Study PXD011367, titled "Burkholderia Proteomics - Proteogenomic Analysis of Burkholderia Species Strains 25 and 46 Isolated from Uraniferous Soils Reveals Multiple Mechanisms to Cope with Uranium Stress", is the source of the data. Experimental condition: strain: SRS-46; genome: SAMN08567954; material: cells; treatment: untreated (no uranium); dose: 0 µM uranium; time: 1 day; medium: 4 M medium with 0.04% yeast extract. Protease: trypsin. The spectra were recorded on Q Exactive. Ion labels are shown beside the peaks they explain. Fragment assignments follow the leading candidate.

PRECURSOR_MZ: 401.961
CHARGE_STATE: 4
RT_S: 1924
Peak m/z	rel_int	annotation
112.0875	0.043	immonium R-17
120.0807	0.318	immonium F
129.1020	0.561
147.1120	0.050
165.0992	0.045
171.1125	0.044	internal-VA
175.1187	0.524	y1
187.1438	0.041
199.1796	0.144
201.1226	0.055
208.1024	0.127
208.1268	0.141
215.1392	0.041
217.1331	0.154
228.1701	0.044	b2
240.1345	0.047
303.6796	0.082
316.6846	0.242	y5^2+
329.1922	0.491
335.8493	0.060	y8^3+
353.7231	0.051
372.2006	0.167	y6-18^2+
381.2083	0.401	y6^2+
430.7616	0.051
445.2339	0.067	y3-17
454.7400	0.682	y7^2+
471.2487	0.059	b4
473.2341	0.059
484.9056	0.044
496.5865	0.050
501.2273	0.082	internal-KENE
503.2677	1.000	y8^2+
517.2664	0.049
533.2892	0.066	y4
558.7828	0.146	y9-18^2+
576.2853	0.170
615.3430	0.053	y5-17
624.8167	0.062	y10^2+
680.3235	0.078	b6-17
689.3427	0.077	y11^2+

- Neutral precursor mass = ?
  It comes to 1603.815 Da, via (m/z − 1.00728) × 4.

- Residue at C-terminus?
  It is arginine (R).

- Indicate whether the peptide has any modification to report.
  No reportable modification.

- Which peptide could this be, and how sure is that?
  #1 VKENEPFEVAMRR - 99%

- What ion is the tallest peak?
  m/z: 503.2677 | Ion: y8^2+ | Description: the last 8 residues (PFEVAMRR), charge 2+

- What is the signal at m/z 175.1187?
  m/z 175.1187, ion y1, the last residue (R), charge 1+.

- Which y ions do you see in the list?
  y1, y4, y5, y6, y7, y8, y10 and y11.